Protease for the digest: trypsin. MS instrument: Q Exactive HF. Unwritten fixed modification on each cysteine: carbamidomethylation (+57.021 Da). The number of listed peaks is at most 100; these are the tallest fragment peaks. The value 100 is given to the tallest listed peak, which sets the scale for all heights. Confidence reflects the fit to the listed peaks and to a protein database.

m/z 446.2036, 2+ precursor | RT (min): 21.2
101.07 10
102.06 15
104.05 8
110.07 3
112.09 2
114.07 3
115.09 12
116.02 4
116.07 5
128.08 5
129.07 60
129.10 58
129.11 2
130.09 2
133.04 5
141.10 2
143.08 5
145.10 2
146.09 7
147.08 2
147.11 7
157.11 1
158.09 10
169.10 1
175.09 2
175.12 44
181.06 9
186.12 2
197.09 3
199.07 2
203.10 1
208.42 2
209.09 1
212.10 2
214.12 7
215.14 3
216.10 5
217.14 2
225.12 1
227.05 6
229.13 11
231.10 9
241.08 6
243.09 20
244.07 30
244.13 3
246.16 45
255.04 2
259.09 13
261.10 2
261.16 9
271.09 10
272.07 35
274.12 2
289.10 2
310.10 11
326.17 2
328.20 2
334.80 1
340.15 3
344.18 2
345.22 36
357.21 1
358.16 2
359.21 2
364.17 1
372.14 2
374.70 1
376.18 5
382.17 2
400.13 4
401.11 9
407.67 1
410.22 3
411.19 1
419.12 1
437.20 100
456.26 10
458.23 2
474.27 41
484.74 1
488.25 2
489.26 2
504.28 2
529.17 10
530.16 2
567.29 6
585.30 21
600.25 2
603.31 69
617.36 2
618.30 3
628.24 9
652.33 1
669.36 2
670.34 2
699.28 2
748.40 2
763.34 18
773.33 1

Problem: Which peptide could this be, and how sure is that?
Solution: QCEEVAR, 0.99

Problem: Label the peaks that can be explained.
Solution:
175.12 y1+ +R
246.16 y2+ +A
345.22 y3+ +V
474.27 y4+ +E
603.31 y5+ +E
763.34 y6+ +C
382.17 y6++
289.10 b2+ +QC
157.11 y1-H2O+
158.09 y1-NH3+
229.13 y2-NH3+
328.20 y3-NH3+
456.26 y4-H2O+
585.30 y5-H2O+
271.09 b2-H2O+
272.07 b2-NH3+
400.13 b3-H2O+
401.11 b3-NH3+
529.17 b4-H2O+
530.16 b4-NH3+
628.24 b5-H2O+
699.28 b6-H2O+
101.07 a1+
261.10 a2+
437.20 precursor-H2O++
231.10 internal EE-CO
241.08 internal EE-H2O
259.09 internal EE
340.15 internal EEV-H2O
358.16 internal EEV
102.06 imm. E
112.09 imm. R-NH3
129.11 imm. R
133.04 imm. C(cam)